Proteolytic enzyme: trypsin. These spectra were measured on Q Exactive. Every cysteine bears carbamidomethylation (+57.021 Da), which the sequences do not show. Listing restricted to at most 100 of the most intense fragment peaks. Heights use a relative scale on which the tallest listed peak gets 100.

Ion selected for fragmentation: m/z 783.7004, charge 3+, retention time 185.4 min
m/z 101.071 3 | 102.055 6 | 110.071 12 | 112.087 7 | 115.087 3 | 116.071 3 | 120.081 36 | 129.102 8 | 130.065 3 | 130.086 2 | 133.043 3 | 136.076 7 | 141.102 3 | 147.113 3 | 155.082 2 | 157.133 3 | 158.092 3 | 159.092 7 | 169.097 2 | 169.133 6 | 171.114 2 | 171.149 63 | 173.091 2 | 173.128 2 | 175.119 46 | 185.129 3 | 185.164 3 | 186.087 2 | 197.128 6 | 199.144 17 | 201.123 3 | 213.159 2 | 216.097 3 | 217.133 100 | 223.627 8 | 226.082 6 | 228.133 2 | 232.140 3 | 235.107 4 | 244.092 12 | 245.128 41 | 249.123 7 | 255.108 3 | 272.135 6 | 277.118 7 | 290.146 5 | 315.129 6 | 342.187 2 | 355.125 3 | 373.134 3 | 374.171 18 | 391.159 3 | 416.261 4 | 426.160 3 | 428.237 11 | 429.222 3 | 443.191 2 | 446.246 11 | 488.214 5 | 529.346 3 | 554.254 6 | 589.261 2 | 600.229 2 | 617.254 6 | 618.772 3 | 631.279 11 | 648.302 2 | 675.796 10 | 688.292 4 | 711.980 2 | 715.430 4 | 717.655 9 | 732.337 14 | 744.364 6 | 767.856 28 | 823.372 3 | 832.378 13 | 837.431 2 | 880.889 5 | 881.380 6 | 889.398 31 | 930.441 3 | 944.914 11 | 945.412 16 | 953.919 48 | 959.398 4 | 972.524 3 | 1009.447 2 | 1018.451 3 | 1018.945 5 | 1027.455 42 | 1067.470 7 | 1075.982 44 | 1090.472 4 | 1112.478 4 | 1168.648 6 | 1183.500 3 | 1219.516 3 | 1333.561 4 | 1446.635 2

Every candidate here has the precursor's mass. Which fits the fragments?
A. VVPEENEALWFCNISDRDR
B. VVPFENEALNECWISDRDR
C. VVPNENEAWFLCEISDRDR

B

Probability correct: 99%
Ions assigned: 102.055 Imm-E, 112.087 Imm-R-NH3, 120.081 Imm-F, 133.043 Imm-C(cam), 157.133 int AL-CO, 158.092 y1-NH3+, 159.092 Imm-W, 169.133 int VP-CO, 171.149 a2+, 173.128 int IS-CO, 175.119 y1+, 185.129 int AL, 197.128 int VP, 199.144 b2+, 201.123 int IS, 216.097 int EN-CO, 217.133 int PF-CO, 223.627 y3++, 226.082 int EN-H2O, 228.133 int LN, 244.092 int EN, 245.128 int PF, 249.123 int FE-CO, 272.135 y2-H2O+, 277.118 int FE, 290.146 y2+, 315.129 int NEA, 355.125 int ENE-H2O, 373.134 int ENE, 374.171 int PFE, 391.159 int FEN, 428.237 y3-H2O+, 429.222 y3-NH3+, 446.246 y3+, 488.214 int PFEN, 554.254 y8++, 617.254 int PFENE, 618.772 y9++, 631.279 y5-NH3+, 648.302 y5+, 675.796 y10++, 688.292 int PFENEA, 717.655 y17+++, 732.337 y11++, 744.364 y6-NH3+, 767.856 y12++, 823.372 y13-H2O++, 832.378 y13++, 880.889 y14-NH3++, 889.398 y14++, 930.441 y7-NH3+, 944.914 y15-H2O++, 945.412 y15-NH3++, 953.919 y15++, 1018.451 y16-H2O++, 1018.945 y16-NH3++, 1027.455 y16++, 1067.470 y17-NH3++, 1075.982 y17++, 1090.472 y8-NH3+, 1219.516 y9-NH3+, 1333.561 y10-NH3+, 1446.635 y11-NH3+